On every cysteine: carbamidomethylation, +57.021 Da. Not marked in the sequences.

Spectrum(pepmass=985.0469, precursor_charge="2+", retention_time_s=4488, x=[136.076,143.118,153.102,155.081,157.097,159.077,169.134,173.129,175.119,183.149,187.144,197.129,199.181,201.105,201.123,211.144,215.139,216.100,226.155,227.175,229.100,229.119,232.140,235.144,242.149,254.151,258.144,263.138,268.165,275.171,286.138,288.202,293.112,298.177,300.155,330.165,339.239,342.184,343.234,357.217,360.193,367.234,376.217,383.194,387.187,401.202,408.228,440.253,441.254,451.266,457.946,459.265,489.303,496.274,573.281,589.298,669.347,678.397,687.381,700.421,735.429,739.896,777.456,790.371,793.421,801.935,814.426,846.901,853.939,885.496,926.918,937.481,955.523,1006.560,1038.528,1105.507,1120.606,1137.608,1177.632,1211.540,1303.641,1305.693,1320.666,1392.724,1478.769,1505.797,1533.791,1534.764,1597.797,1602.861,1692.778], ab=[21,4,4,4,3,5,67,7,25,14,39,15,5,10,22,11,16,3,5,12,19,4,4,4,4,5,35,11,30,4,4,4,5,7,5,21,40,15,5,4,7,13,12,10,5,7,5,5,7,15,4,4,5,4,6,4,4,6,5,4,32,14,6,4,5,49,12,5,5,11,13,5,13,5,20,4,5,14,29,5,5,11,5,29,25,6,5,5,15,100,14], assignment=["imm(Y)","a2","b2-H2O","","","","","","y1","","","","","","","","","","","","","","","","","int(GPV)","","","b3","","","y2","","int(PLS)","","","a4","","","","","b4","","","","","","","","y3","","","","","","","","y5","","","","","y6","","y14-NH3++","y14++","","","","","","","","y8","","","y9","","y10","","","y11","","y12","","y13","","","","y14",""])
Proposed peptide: LGPVPLSQGNTQVQVYLR
Estimated probability: 99%
Alternative assignments: none close
Modified residues: none
Molecular formula: C88H145N25O26
Calculated mass: 1968.0793 Da
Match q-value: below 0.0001
Source protein: Uncharacterized protein (MXAN_0711, Q1DEE4)
Residues: 7-24
Taxon: Myxococcus xanthus
Measured neutral mass: 1968.079 Da
Further peaks fit a co-eluting peptide: VYPMPMLVTSDPAVHVGR, 2+, precursor 985.00. Ions: y2 232.140, b2 263.138, b3 360.193, y7 735.429, y9 937.481, y10 1038.528, y11 1137.608, y14 1478.769

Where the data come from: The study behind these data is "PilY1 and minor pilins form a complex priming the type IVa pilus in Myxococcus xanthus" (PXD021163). Sample source (organism): Myxococcus xanthus DK 1622. The digest was prepared with trypsin. Instrument of acquisition: Q Exactive.